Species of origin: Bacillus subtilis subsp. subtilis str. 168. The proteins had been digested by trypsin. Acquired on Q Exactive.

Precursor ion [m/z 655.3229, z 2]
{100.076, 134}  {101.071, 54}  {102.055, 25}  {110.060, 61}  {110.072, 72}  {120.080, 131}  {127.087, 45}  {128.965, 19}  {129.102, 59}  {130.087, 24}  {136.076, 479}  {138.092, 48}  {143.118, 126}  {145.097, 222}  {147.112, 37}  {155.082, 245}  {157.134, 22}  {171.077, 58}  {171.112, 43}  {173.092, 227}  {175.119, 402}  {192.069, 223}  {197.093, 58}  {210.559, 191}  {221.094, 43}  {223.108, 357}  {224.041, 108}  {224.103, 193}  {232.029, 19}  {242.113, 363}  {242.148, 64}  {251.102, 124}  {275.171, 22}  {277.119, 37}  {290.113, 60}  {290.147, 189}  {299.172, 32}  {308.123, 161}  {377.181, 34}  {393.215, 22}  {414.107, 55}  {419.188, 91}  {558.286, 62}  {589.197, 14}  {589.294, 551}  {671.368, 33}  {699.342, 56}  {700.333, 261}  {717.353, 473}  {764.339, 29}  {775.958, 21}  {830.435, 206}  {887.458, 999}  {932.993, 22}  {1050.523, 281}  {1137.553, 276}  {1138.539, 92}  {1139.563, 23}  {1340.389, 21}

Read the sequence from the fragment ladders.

Given a precursor m/z of 655.3229 and a charge of 2+, the neutral mass equals 1308.631 Da.

y series read C-terminus first; origin at water plus a proton (19.018):
y1 175.119: +156.101 = R
y2 290.147: +115.028 = D
y3 419.188: +129.041 = E
y5 589.294: +170.106 = maybe A + V, or G + L/I; order not shown
y6 717.353: +128.059 = Q
y7 830.435: +113.082 = L/I
y8 887.458: +57.023 = G
y9 1050.523: +163.065 = Y
y10 1137.553: +87.030 = S
From the final y ion to the whole peptide (MH+): 172.09 = maybe A + T; order not shown

From these steps alone: [172.09]SYGLQ[170.106]EDR. Any L could be I.

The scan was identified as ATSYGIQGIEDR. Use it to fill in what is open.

AT weighs 172.085, for the gap of 172.09.
GI weighs 170.106, for the gap of 170.106.
Total: 1308.631 Da calculated, 1308.631 Da from the precursor.

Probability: 0.99
Annotated peaks: 101.071 -> imm(Q), 102.055 -> imm(E), 136.076 -> imm(Y), 143.118 -> int(GI-CO), 145.097 -> a(2), 155.082 -> b(2)-H2O, 171.112 -> int(GI), 173.092 -> b(2), 175.119 -> y(1), 221.094 -> int(YG), 223.108 -> int(SY-CO), 242.113 -> b(3)-H2O, 242.148 -> int(IQ), 251.102 -> int(SY), 290.113 -> int(SYG-H2O), 290.147 -> y(2), 299.172 -> int(GIQ), 308.123 -> int(SYG), 419.188 -> y(3), 589.294 -> y(5), 699.342 -> y(6)-H2O, 700.333 -> y(6)-NH3, 717.353 -> y(6), 830.435 -> y(7), 887.458 -> y(8), 1050.523 -> y(9), 1137.553 -> y(10)